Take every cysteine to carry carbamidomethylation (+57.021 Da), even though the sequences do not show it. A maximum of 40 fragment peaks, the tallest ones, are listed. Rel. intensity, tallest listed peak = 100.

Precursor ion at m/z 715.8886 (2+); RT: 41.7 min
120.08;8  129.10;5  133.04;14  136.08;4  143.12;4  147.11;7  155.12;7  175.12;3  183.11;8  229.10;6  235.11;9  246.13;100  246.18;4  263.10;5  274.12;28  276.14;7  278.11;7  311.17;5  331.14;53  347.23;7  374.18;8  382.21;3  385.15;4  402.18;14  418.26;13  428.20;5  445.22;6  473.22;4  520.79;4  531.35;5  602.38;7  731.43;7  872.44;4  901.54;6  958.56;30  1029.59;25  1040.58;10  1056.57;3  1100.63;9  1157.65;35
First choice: CLGAAGGLEAIATVK
Certainty: 0.99
Mods: only the fixed ones; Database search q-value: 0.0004; Observed mass: 1429.763 Da; Cleavage: one end was not made by the enzyme; Order taken from the database: C1-L2, G7-L8
Peak annotations:
  147.11 y1+
  246.18 y2+
  347.23 y3+
  418.26 y4+
  531.35 y5+
  602.38 y6+
  731.43 y7+
  901.54 y9+
  958.56 y10+
  1029.59 y11+
  1100.63 y12+
  1157.65 y13+
  274.12 b2+
  331.14 b3+
  402.18 b4+
  473.22 b5+
  129.10 y1-H2O+
  133.04 a1+
  246.13 a2+
  374.18 a4+
  445.22 a5+

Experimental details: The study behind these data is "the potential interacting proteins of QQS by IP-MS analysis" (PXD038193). This sample is of Arabidopsis thaliana origin. Recorded for this sample: material: anthers; time: flower stage 12-15; genotype: QQS overexpression (35S:QQS-GFP); extract: anti-GFP immunoprecipitation. Protein cleavage by trypsin. Fragmentation was carried out by HCD, with LTQ as the instrument.